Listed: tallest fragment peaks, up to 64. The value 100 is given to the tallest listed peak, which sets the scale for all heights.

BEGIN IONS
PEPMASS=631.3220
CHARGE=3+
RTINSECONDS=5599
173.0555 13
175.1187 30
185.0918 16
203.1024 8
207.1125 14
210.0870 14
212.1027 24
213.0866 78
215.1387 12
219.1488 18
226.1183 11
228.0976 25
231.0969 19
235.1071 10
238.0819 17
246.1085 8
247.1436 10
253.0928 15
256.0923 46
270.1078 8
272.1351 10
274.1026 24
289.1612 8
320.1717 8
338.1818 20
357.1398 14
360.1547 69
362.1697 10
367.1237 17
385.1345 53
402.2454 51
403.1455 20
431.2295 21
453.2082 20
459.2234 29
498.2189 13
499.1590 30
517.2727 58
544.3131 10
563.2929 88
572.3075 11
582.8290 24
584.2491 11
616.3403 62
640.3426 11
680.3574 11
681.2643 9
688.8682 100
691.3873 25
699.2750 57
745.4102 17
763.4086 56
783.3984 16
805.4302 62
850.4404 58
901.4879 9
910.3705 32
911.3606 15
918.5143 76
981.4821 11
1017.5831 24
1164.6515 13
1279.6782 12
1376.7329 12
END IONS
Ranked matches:
- DGTEIPDFVLNKPQYR	99%
PTMs: none | Monoisotopic mass: 1890.9476 Da | Precursor error: -1.8 ppm | Bond coverage: 13 of 15 | Neutral mass: 1890.944 Da
Matched peaks:
175.12 y1
338.18 y2
563.29 y4
691.39 y5
805.43 y6
918.51 y7
1017.58 y8
1164.65 y9
582.83 y9²⁺
1279.68 y10
640.34 y10²⁺
1376.73 y11
688.87 y11²⁺
745.41 y12²⁺
173.06 b2
274.10 b3
403.15 b4
320.17 y2-H2O
901.49 y7-NH3
680.36 y11-NH3²⁺
256.09 b3-H2O
385.13 b4-H2O
498.22 b5-H2O
246.11 a3
185.09 internal PD-CO
203.10 internal TE-CO
213.09 internal PD
219.15 internal FV-CO
226.12 internal PQ
231.10 internal TE
247.14 internal FV
360.15 internal PDF
362.17 internal DFV
459.22 internal PDFV
572.31 internal PDFVL
Looks chimeric with: SIHDMDPNMSFVDLNR (3+), giving y2 289.16, y3 402.25, b4 453.21, y4 517.27, b5 584.25, y5 616.34, b6 699.28, y6 763.41, y7 850.44, b8 910.37, y8 981.48

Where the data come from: Species listed for the study: Alteromonas macleodii and Ruegeria pomeroyi DSS-3. The sample: strain: DSS-3; material: cells; medium: glucose + acetate. Digestion of the proteins employed trypsin. Recorded on Orbitrap Fusion.